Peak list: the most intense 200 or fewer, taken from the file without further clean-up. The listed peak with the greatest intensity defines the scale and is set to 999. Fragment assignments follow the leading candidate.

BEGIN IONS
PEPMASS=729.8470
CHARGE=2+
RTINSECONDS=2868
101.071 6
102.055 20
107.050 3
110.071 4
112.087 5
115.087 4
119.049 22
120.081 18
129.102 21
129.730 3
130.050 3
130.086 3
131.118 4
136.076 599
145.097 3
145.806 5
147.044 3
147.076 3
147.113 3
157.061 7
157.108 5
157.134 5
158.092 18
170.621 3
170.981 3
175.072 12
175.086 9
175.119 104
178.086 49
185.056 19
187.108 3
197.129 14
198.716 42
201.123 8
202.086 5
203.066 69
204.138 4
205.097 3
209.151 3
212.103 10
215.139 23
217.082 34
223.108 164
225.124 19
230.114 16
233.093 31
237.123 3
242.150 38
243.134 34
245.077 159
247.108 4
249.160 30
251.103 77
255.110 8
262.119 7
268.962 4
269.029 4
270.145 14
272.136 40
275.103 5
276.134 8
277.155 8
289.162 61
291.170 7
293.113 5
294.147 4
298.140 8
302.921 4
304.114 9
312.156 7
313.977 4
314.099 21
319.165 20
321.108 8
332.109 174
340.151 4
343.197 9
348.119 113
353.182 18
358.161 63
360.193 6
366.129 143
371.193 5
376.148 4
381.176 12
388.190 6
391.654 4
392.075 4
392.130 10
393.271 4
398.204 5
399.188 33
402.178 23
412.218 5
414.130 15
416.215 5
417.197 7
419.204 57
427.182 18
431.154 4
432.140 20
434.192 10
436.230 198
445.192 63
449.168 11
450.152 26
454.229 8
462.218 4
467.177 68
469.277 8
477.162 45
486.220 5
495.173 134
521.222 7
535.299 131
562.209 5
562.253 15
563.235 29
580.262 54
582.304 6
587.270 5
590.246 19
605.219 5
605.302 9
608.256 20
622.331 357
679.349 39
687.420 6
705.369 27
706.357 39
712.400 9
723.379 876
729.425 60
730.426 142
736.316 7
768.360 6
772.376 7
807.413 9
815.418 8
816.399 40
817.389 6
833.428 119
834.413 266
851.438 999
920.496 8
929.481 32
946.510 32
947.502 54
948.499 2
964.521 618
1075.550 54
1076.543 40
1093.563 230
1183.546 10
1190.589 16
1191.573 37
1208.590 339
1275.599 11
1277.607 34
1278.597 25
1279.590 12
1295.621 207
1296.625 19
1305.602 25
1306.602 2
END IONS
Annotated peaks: 851.438: y7, 723.379: y6, 964.521: y8, 136.076: immonium Y, 622.331: y5, 1208.590: y10, 834.413: y7-NH3, 1093.563: y9, 1295.621: y11, 436.230: y3, 332.109: internal-SDE, 223.108: a2, 245.077: internal-DE, 366.129: b3, 495.173: b4, 535.299: y4, 833.428: y7-H2O, 348.119: b3-H2O, 175.119: y1, 251.103: b2, 203.066: internal-SD, 467.177: a4, 445.192: internal-SDEL, 358.161: internal-DEL, 289.162: y2, 419.204: y3-NH3, 1075.550: y9-H2O, 580.262: a5, 947.502: y8-NH3, 477.162: b4-H2O, 272.136: y2-NH3, 706.357: y6-NH3, 242.150: internal-LQ, 1191.573: y10-NH3, 217.082: internal-DE-CO, 1277.607: y11-H2O, 243.134: internal-EL, 946.510: y8-H2O, 233.093: b2-H2O, 705.369: y6-H2O, 215.139: internal-EL-CO, 314.099: internal-SDE-H2O, 608.256: b5, 102.055: immonium E, 1296.625: y11 13C, 225.124: internal-EL-H2O, 590.246: b5-H2O, 185.056: internal-SD-H2O, 353.182: internal-ELQ-H2O, 120.081: immonium F, 158.092: y1-NH3, 230.114: internal-QT, 1190.589: y10-H2O, 175.072: internal-SD-CO, 212.103: internal-QT-H2O, 343.197: internal-LQT, 605.302: y5-NH3, 736.316: b6, 262.119: internal-FN, 101.071: immonium Q, 371.193: internal-ELQ, 157.108: y1-H2O, 112.087: immonium R-NH3, 486.220: internal-DELQ, 416.215: internal-QTSV, 340.151: internal-DEL-H2O, 187.108: internal-SV, 948.499: y8-NH3 13C
Possible sequences:
#1 YSDELQTSVFNR (0.99)
PTMs: none | Chemical formula: C63H95N17O23 | Precursor error: +0.5 ppm | Share of listed intensity explained: 86% | Cleavages seen: 11 of 11 | Observed mass: 1457.679 Da

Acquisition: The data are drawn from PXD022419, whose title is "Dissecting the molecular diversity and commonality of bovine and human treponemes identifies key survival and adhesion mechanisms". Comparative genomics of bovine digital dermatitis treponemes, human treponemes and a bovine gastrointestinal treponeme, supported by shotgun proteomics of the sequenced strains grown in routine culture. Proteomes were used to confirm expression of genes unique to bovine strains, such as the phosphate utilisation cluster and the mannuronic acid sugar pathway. Protein cleavage by trypsin. The mass spectrometer used for acquisition was Q Exactive.